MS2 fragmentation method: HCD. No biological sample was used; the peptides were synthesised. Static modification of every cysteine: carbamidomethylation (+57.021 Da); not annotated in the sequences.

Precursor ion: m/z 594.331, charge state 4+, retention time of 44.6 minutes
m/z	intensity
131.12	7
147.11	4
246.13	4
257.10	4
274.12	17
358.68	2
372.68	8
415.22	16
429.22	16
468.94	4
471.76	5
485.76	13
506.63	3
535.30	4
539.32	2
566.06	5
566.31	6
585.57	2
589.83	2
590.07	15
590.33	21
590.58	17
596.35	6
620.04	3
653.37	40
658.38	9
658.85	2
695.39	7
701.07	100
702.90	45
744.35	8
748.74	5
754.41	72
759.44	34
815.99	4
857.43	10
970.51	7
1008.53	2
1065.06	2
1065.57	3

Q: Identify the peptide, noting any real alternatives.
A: LCQDRALLVNNAYRGLASLVK
Probability correct: 99%
Other contenders: nothing close

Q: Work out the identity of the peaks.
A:
* 147.11 = y1
* 246.13 = a2
* 274.12 = b2
* 372.68 = b6²⁺
* 429.22 = b7²⁺
* 468.94 = y13³⁺
* 485.76 = b8²⁺
* 506.63 = y14³⁺
* 535.30 = b9²⁺
* 539.32 = y10²⁺
* 566.06 = y20⁴⁺
* 566.31 = y20⁴⁺ M+1
* 589.83 = p-H2O⁴⁺
* 590.07 = p-NH3⁴⁺
* 590.33 = p-NH3⁴⁺ M+1
* 590.58 = p-NH3⁴⁺ M+2
* 596.35 = y11²⁺
* 620.04 = y17³⁺
* 653.37 = y12²⁺
* 658.38 = y18³⁺
* 701.07 = y19³⁺
* 702.90 = y13²⁺
* 744.35 = b6
* 754.41 = y20³⁺
* 759.44 = y14²⁺
* 815.99 = y15²⁺
* 857.43 = b7
* 970.51 = b8
* 1008.53 = b18²⁺
* 1065.06 = b19²⁺
* 1065.57 = b19²⁺ M+1